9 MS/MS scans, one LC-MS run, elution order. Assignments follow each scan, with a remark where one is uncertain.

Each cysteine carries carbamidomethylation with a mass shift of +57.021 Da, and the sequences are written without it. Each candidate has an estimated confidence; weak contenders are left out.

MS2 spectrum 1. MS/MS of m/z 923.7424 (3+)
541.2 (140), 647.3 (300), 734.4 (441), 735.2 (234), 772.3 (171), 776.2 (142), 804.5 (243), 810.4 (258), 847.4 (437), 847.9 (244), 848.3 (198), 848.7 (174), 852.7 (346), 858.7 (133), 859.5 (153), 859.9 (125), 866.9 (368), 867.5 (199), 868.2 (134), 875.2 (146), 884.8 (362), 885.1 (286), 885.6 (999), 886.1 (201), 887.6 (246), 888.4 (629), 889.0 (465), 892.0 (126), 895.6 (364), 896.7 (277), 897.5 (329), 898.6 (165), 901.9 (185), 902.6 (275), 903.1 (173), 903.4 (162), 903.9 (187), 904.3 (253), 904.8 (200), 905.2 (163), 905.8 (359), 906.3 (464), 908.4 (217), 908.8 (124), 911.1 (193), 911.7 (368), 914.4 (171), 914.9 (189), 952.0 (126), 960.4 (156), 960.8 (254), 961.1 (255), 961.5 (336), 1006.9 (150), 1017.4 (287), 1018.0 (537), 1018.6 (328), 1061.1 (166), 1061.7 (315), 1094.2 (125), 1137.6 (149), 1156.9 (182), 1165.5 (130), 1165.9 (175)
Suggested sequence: M[Oxidation]HFHDCFVQGCDGSILISGANTER selected as M+2
Conf.: 0.90
Close rivals: none close
Molecular formula: C115H175N35O39S3
Theoretical neutral mass: 2766.1949 Da
Bonds covered: 7 of 23
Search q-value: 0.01
Measured neutral mass: 2768.205 Da (M+2 peak)
Marked peaks: 647.3 -> y6 | 734.4 -> y7 | 735.2 -> y7 isotope | 804.5 -> b13++ | 847.4 -> y8 | 847.9 -> b14++ | 889.0 -> y17++ | 904.3 -> b15++ | 960.4 -> y9 | 961.1 -> b16++ | 1017.4 -> b17++ | 1061.1 -> b18++

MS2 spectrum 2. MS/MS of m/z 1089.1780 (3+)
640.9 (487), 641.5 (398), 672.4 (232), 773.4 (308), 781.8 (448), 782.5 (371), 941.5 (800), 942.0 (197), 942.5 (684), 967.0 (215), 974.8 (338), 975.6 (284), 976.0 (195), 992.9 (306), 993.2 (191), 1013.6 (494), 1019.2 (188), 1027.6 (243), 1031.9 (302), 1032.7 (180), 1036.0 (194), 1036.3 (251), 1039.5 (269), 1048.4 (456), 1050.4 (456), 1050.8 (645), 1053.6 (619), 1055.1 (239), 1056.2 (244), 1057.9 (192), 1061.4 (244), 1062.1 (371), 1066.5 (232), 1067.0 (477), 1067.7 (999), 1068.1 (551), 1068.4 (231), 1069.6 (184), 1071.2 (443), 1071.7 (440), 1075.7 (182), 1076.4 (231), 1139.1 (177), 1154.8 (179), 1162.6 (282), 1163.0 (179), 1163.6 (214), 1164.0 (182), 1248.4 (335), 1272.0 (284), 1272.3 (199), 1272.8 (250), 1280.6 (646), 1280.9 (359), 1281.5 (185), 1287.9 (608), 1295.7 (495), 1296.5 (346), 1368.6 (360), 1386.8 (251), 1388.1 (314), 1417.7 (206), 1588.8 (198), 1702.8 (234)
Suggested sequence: VREELYFQNYMNDPNAPGGQPATQQSGPR selected as M+1
Conf.: 0.60
Close rivals: none close
Measured neutral mass: 3264.512 Da (M+1 peak)
Marked peaks: 640.9 -> y13++ | 672.4 -> y6 | 773.4 -> y7 | 781.8 -> y16++ | 941.5 -> y9 | 992.9 -> b16++ | 1056.2 -> y28+++ | 1163.0 -> b20++ | 1280.6 -> y13 | 1702.8 -> b13

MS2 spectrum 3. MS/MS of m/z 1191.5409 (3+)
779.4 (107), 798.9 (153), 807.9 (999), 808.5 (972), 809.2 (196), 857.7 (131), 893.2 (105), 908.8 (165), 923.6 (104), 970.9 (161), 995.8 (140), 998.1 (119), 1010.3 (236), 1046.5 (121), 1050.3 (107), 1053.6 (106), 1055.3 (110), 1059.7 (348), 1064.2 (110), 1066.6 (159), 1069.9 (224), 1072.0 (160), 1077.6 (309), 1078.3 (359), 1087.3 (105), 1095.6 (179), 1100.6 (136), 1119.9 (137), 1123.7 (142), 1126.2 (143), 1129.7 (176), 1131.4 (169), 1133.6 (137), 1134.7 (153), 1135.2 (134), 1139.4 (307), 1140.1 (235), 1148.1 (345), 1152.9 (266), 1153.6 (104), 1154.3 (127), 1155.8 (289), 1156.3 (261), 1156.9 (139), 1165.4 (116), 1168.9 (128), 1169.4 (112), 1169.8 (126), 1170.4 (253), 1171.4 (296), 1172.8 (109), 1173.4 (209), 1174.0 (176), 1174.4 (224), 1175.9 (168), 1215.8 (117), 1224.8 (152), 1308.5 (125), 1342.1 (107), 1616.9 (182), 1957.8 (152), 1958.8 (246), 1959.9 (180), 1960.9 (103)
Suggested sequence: GSGVYN[Deamidated]LSNPNEQTGNPEVPPISASDDGGEAAASNR
Conf.: 0.40
Close rivals: GSGVYNLSN[Deamidated]PNEQTGNPEVPPISASDDGGEAAASNR (confidence 0.05)
The peaks do not settle the modification site.
Measured neutral mass: 3571.601 Da
Marked peaks (best match): 779.4 -> b8 | 807.9 -> y17++ | 857.7 -> y18++ | 893.2 -> b9 | 970.9 -> y20++ or b19-H2O++ | 1131.4 -> y12-H2O | 1133.6 -> b22++ | 1170.4 -> y24++ | 1958.8 -> b19 | 1959.9 -> b19 isotope

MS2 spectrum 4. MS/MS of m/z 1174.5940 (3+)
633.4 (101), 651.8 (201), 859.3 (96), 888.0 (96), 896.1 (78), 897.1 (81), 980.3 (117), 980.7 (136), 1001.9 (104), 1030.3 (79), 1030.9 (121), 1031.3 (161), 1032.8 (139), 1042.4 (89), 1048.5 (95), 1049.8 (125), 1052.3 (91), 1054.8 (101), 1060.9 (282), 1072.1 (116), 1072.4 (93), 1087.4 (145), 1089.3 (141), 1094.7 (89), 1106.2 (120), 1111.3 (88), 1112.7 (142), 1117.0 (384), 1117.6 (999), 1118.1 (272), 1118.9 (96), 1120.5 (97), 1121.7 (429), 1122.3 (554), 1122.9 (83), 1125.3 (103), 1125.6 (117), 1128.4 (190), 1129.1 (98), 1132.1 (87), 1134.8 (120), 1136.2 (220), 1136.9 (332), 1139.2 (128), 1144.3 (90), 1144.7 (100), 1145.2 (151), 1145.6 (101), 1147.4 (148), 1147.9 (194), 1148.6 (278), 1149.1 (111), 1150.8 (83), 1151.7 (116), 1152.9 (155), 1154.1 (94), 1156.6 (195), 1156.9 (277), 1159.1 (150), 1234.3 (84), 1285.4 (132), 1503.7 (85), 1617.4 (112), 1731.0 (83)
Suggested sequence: SDKSWLYTLLALIGEQFDHGDEICGAVVNIR selected as M+2
Conf.: 0.40
Close rivals: ETEDDGKLFLGAQNGESGNRMQLLSHHLSLPK (confidence 0.10)
Different peptides fit this precursor.
Measured neutral mass: 3520.760 Da (M+2 peak)
Marked peaks (best match): 980.3 -> y17++ | 1094.7 -> b9 | 1112.7 -> y20-H2O++ or y10-H2O | 1121.7 -> y20++ | 1145.2 -> y30+++

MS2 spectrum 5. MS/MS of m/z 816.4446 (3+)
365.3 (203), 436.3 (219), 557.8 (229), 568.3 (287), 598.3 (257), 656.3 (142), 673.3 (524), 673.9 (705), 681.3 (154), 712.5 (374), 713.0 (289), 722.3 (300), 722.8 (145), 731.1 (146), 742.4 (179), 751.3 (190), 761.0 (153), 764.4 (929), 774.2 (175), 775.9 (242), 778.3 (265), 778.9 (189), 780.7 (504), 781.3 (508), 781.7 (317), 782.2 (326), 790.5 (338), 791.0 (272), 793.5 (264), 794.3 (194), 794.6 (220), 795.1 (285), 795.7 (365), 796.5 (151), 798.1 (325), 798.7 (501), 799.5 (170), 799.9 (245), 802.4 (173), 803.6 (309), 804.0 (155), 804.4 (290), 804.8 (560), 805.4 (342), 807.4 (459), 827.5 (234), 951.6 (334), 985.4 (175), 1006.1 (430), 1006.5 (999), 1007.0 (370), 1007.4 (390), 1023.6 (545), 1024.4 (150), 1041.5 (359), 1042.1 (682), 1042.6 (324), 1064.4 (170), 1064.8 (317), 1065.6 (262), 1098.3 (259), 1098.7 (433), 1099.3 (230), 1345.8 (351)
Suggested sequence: NHLAPFLPSHPVIPTGGIPQPEK selected as M+1
Conf.: 0.75
Close rivals: none close
Measured neutral mass: 2446.312 Da (M+1 peak)
Marked peaks: 365.3 -> b3 | 436.3 -> b4 | 557.8 -> b10++ | 598.3 -> y5 | 656.3 -> b12++ | 712.5 -> b13++ | 761.0 -> b14++ | 778.3 -> y22+++ | 778.9 -> y15++ | 793.5 -> b7 | 827.5 -> y16++ | 1006.1 -> y19++ | 1023.6 -> y10 | 1024.4 -> y10 isotope | 1041.5 -> y20++ | 1098.3 -> y21++

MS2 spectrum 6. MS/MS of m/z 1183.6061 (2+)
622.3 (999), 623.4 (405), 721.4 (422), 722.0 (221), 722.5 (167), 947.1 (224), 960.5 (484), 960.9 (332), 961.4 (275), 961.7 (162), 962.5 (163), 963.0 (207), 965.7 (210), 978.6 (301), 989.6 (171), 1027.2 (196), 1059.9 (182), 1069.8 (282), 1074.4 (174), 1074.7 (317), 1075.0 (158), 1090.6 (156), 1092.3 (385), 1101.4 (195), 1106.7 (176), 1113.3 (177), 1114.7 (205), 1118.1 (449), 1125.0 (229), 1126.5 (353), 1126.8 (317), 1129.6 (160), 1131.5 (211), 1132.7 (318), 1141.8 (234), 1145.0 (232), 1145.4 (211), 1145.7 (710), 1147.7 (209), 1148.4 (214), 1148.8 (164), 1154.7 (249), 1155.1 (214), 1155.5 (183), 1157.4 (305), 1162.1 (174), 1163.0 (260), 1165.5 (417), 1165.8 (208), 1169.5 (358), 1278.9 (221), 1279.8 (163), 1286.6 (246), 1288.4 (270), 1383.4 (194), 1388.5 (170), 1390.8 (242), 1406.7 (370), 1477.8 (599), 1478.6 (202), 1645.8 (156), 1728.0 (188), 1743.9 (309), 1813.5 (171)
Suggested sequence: VNNLLNGYAQGFNPAAVGGYGLR selected as M+1
Conf.: 0.60
Close rivals: none close
Measured neutral mass: 2365.198 Da (M+1 peak)
Marked peaks: 622.3 -> y6 | 623.4 -> y6 isotope | 721.4 -> y7 | 960.5 -> y10 | 963.0 -> y19++ | 1074.7 -> y11 | 1126.5 -> b11-H2O | 1406.7 -> y14 | 1477.8 -> y15 | 1478.6 -> y15 isotope | 1743.9 -> b17

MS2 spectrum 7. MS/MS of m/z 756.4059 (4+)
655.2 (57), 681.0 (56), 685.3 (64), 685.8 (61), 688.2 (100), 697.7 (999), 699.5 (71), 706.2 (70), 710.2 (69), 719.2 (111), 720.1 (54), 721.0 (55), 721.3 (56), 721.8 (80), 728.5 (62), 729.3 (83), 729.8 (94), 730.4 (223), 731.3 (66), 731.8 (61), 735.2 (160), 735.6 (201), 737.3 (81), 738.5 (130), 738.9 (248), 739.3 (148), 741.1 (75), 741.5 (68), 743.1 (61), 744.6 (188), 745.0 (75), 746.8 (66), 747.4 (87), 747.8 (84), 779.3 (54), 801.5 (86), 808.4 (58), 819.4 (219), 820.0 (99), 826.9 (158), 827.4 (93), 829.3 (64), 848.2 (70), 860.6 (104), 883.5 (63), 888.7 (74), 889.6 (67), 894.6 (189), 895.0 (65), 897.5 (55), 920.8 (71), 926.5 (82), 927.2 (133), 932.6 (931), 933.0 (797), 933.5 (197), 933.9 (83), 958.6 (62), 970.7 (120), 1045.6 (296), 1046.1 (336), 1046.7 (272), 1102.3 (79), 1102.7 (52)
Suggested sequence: LIDSDGSMIPELINSLELVRPSGRPQ[Deamidated]GK
Conf.: 0.15
Close rivals: LIDSDGSMIPELIN[Deamidated]SLELVRPSGRPQGK (confidence 0.15); LIDSDGSMIPELINSLELVRPSGR[Deamidated]PQGK (confidence 0.05)
The peaks do not settle the modification site.
Measured neutral mass: 3021.594 Da
Marked peaks (best match): 688.2 -> b7 | 697.7 -> y19+++ | 730.4 -> y7 | 731.3 -> y7 isotope | 819.4 -> b8 | 820.0 -> y15++ | 827.4 -> y8 | 933.0 -> y17++ | 1046.1 -> y19++ | 1102.7 -> y20++

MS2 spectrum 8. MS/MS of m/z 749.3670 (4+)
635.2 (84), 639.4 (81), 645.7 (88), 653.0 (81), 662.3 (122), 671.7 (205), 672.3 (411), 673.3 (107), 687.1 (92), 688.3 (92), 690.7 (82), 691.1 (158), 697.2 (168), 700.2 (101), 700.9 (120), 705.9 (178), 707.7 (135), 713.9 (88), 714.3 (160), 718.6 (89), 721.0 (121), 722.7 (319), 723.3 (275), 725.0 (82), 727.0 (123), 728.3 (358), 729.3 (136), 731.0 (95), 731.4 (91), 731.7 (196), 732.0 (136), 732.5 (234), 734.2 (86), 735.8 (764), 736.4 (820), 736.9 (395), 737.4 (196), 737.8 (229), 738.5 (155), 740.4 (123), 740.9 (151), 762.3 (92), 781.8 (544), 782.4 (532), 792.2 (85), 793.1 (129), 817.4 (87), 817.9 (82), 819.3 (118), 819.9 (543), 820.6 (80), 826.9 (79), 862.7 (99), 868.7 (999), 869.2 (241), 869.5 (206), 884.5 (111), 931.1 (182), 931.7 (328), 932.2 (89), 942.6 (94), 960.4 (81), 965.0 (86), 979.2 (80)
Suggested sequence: SDGMFLLCGGRDTLGAPLGDAYGLLMHR selected as M+1
Conf.: 0.40
Close rivals: none close
Measured neutral mass: 2993.439 Da (M+1 peak)
Marked peaks: 735.8 -> y14++ | 781.8 -> y22+++ or b15-H2O++ | 868.7 -> y24+++ | 931.7 -> b18++ | 960.4 -> y8 or b19++

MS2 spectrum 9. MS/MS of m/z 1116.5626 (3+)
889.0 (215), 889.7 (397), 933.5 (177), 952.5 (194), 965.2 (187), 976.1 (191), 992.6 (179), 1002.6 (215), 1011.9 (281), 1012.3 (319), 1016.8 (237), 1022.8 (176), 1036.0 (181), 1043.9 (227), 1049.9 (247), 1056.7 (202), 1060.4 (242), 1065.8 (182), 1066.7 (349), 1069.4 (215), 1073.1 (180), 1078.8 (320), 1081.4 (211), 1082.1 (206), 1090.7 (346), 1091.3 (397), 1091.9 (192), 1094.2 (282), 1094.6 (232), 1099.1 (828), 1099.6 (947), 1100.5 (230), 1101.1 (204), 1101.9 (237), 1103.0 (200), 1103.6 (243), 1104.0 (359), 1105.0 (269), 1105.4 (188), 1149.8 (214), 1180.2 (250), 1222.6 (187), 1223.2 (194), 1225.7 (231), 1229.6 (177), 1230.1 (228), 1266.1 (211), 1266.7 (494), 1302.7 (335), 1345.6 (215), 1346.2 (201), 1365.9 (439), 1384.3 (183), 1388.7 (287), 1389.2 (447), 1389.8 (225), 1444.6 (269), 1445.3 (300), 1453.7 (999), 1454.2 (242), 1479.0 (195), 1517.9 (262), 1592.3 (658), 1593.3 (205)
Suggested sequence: NSLKESSASSPELATEESISEFLTQVTTLVK with a sodium ion in place of a proton (+21.982 Da) (unlocalised)
Conf.: 0.40
Close rivals: none close
Measured neutral mass: 3346.666 Da
Marked peaks: 889.7 -> y8 | 1002.6 -> y9 | 1078.8 -> y30+++ | 1149.8 -> y10 | 1222.6 -> y22++ | 1230.1 -> b23++ | 1266.1 -> y23++ | 1365.9 -> y12 | 1388.7 -> y26++ | 1453.7 -> y27++ | 1479.0 -> y13

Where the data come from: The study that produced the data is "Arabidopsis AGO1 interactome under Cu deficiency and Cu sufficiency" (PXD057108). Species: Arabidopsis thaliana. Sample details: strain: Col-0; material: seedlings; time: 12 days growth; extract: Strep-Tactin affinity purification of TST-AGO1 complexes. Digestion: trypsin. For these measurements the instrument was Orbitrap Fusion and fragmentation was done by CID. Low-resolution MS/MS; allow 0.5 m/z on fragment masses.